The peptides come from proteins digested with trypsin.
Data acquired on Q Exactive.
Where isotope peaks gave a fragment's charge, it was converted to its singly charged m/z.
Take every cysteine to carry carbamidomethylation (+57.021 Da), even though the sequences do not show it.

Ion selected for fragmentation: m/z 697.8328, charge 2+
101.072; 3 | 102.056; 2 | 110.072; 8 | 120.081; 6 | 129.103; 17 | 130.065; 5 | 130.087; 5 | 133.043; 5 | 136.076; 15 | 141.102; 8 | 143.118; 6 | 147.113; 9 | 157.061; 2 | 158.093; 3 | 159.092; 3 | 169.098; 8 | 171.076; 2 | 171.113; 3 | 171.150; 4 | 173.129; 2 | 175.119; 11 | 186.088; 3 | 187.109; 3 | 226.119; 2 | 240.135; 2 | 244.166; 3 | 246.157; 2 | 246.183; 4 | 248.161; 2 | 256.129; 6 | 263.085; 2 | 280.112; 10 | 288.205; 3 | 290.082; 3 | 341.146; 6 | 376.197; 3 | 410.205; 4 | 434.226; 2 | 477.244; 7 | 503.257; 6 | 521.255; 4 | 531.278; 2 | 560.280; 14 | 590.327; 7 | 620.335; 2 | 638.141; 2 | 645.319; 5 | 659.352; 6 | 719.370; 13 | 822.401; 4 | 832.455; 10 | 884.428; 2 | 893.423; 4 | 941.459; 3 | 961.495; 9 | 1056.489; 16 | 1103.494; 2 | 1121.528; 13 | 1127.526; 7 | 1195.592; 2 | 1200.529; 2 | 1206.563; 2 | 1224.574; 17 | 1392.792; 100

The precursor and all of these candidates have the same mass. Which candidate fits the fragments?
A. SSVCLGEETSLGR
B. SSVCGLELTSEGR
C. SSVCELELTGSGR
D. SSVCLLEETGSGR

C. Matched ions (b and y): 3 for A, 3 for B, 8 for C and 5 for D.

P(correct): 99%
Explained peaks: 719.37 is y7; 1121.53 is y10; 175.12 is y1; 832.46 is y8; 961.50 is y9; 590.33 is y6; 477.24 is y5; 256.13 is b3-H2O; 133.04 is immonium C(cam); 645.32 is y12-H2O++; 376.20 is y4; 158.09 is y1-NH3; 102.06 is immonium E; 157.06 is b2-H2O